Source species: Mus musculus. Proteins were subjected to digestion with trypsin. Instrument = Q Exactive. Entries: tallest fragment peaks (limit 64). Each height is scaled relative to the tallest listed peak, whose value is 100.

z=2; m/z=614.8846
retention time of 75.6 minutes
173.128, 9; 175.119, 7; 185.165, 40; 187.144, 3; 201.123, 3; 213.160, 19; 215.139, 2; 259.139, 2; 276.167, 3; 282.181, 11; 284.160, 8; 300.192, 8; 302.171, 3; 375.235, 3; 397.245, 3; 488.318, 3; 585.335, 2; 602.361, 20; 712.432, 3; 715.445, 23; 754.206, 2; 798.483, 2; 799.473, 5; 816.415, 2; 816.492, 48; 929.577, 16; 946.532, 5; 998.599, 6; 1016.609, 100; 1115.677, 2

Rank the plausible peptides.
LVSLKVALETR - secure

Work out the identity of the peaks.
173.128 → int SL-CO
175.119 → y1
185.165 → a2
201.123 → int SL
213.160 → b2
259.139 → y2-NH3
276.167 → y2
282.181 → b3-H2O
300.192 → b3
798.483 → y7-H2O
799.473 → y7-NH3
816.492 → y7
929.577 → y8
998.599 → y9-H2O
1016.609 → y9
1115.677 → y10

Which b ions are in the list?
b2 and b3.

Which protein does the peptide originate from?
Anaphase-promoting complex subunit 2 (Anapc2, Q8BZQ7), residues 390 to 400.

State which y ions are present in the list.
y1, y2, y7, y8, y9 and y10.

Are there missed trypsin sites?
Number missed: 1, directly after K5.